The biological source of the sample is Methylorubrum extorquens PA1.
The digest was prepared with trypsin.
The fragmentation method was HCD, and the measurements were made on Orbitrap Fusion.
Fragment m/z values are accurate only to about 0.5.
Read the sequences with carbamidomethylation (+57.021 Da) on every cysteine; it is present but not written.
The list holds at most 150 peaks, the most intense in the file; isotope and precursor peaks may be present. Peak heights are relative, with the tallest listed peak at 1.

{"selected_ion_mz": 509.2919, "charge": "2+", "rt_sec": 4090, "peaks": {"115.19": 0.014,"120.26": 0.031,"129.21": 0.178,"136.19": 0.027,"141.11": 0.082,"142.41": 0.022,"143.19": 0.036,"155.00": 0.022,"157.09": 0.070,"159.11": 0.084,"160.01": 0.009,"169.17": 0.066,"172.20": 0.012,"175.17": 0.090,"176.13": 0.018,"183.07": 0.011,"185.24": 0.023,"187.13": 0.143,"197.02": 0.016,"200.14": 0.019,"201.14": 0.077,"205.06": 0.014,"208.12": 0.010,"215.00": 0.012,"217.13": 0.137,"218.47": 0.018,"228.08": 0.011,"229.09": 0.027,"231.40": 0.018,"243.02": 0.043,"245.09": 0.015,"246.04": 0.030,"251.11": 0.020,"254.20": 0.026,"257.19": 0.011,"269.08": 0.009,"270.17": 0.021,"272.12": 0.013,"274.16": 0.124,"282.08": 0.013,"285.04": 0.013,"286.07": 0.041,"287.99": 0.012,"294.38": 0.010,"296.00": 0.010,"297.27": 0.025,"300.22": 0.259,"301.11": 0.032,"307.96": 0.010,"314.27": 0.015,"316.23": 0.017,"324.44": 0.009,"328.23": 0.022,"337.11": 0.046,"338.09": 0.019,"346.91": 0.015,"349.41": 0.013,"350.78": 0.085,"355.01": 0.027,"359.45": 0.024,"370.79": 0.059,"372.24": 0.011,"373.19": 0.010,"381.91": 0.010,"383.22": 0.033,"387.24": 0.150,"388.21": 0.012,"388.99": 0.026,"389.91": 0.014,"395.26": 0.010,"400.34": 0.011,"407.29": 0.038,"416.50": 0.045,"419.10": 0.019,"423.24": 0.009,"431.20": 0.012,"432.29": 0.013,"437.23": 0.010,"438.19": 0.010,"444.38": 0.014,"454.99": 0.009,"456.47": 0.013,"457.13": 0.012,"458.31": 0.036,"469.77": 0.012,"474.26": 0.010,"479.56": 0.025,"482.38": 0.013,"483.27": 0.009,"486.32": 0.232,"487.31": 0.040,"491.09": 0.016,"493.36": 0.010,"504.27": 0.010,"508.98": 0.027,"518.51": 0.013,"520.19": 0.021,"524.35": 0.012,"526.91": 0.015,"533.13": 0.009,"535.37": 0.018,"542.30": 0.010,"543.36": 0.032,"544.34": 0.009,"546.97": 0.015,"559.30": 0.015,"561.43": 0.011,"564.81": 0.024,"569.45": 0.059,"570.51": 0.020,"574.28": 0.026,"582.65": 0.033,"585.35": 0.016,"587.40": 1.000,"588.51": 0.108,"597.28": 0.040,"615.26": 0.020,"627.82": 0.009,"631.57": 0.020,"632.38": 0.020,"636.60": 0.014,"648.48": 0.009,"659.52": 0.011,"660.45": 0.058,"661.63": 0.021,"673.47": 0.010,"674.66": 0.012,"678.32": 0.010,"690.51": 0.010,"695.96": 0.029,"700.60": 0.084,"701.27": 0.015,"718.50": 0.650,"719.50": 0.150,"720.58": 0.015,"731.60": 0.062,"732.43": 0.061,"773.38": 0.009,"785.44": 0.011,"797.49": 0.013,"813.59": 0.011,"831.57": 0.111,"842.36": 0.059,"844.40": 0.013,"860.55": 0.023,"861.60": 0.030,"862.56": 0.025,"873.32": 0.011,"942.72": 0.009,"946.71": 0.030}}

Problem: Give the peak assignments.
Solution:
175.17	y1 +R
274.16	y2 +V
387.24	y3 +L
486.32	y4 +V
587.40	y5 +T
718.50	y6 +M
831.57	y7 +I
187.13	b2 +AD
300.22	b3 +I
569.45	y5-H2O
350.78	y6-H2O^2
169.17	b2-H2O
159.11	a2
388.21	y3 13C
487.31	y4 13C
588.51	y5 13C
719.50	y6 13C

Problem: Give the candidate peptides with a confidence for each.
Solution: ADIMTVLVR, 99%

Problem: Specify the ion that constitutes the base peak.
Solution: m/z 587.40 represents y5, namely the last 5 residues (TVLVR), charge 1+.